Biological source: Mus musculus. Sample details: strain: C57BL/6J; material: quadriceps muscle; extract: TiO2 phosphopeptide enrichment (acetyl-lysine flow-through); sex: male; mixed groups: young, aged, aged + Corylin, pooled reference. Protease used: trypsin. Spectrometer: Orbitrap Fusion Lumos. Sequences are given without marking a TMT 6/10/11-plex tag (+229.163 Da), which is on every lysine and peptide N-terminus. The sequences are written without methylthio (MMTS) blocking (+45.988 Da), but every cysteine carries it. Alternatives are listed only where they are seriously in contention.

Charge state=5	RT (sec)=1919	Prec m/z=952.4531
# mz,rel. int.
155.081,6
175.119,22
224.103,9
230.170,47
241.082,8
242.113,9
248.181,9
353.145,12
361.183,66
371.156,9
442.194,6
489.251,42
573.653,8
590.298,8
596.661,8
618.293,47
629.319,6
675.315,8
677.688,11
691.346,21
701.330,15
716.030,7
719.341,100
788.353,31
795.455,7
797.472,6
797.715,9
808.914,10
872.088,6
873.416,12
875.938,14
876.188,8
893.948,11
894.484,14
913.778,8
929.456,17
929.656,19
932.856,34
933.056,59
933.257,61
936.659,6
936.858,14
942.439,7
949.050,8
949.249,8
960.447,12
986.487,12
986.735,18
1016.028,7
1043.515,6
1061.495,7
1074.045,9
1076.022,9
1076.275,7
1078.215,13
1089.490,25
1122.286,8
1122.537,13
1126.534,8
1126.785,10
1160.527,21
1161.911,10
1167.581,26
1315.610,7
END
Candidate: SGDETPGSEAPGDKAVEEQGDDQDS[Phospho]EKSKPAGSDGER 0.80 / SGDETPGSEAPGDKAVEEQGDDQDSEKS[Phospho]KPAGSDGER 0.15
These differ only in where the modification sits.
Species: Mus musculus
Peak identities (first sequence): 175.119 = y1+ | 361.183 = y3+ | 788.353 = y8+ | 795.455 = y11++ | 573.653 = y12+++ | 629.319 = y13+++ | 1122.537 = y16++ | 489.251 = b3+ | 618.293 = b4+ | 719.341 = b5+ | 873.416 = b7+ | 960.447 = b8+ | 1089.490 = b9+ | 1160.527 = b10+ | 893.948 = b14++ | 929.456 = b15++ | 1043.515 = b17++ | 1315.610 = b22++ | 894.484 = y13-H3PO4++ | 1016.028 = y15-H3PO4++ | 701.330 = b5-H2O+ | 942.439 = b8-H2O+ | 590.298 = a4+ | 691.346 = a5+ | 1061.495 = a9+ | 932.856 = precursor-H3PO4^5 | 949.050 = precursor-NH3^5 | 155.081 = internal PG | 224.103 = internal PGS-H2O | 242.113 = internal PGS | 371.156 = internal PGSE | 442.194 = internal PGSEA | 797.472 = internal PGDKAV | 230.170 = tag ion | 933.056 = precursor-H3PO4^5 isotope | 933.257 = precursor-H3PO4^5 2nd isotope | 949.249 = precursor-NH3^5 isotope